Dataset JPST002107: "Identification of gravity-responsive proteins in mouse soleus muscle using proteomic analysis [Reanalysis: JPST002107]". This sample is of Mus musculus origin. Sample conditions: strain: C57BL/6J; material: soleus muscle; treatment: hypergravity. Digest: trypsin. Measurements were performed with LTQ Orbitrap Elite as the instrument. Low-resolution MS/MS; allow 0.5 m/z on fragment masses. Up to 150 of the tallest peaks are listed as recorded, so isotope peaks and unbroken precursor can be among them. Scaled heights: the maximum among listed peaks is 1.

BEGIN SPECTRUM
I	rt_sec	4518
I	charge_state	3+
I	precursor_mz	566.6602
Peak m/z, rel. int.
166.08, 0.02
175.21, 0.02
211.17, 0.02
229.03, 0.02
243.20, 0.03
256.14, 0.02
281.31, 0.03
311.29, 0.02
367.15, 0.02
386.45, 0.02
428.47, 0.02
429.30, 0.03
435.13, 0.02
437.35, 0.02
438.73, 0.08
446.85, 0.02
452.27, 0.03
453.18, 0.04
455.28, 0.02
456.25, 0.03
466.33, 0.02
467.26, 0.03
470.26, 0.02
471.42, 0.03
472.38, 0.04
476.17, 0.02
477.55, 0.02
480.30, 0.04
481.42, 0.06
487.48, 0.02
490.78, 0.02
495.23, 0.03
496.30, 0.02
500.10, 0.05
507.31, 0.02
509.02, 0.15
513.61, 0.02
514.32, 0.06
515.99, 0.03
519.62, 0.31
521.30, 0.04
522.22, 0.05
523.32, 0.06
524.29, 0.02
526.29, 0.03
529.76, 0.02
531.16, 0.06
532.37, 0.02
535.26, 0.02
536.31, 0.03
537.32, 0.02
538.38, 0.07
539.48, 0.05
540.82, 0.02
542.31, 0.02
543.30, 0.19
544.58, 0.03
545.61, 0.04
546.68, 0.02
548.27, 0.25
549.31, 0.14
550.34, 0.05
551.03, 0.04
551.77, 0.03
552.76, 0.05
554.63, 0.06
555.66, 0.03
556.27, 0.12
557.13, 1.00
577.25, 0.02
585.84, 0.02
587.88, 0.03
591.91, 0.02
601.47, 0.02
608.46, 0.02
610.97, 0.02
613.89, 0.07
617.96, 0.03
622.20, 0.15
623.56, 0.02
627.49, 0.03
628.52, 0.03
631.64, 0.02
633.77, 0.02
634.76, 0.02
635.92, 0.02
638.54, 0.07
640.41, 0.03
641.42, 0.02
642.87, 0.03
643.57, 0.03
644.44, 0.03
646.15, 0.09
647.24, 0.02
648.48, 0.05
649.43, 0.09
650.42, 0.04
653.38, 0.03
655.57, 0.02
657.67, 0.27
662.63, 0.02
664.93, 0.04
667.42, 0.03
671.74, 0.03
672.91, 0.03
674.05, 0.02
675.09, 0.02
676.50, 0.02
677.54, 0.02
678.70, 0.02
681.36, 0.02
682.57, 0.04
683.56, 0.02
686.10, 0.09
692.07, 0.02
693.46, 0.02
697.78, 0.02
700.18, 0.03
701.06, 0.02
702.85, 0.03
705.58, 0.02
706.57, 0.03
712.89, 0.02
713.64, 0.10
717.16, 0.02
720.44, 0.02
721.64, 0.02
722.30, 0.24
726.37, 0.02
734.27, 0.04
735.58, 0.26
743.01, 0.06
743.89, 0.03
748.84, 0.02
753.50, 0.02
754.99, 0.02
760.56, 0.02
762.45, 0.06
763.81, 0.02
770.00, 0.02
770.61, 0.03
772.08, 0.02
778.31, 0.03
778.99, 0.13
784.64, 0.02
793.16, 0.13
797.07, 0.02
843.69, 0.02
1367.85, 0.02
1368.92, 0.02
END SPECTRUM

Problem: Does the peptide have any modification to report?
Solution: No reportable modification.

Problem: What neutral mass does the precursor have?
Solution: 1696.959 Da, the result of (m/z minus 1.00728) times 3.

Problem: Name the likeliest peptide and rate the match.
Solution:
1. AALEALLGRLETERR (99%)

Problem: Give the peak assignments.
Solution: 557.13 (y9-NH3^2) | 519.62 (y13^3) | 657.67 (y11^2) | 722.30 (y12^2) | 543.30 (y4-H2O or y14^3) | 622.20 (y10^2) | 509.02 (y8^2) | 556.27 (y9-H2O^2) | 438.73 (y11^3) | 456.25 (b5) | 256.14 (b3) | 175.21 (y1) | 1367.85 (b13) | 1368.92 (b13 13C)

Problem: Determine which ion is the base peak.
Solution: The identity of the m/z 557.13 peak is y9-NH3^2: the last 9 residues (LGRLETERR), charge 2+ after loss of ammonia.

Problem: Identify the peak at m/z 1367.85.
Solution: Assignment for m/z 1367.85: b13, i.e. the first 13 residues (AALEALLGRLETE), charge 1+.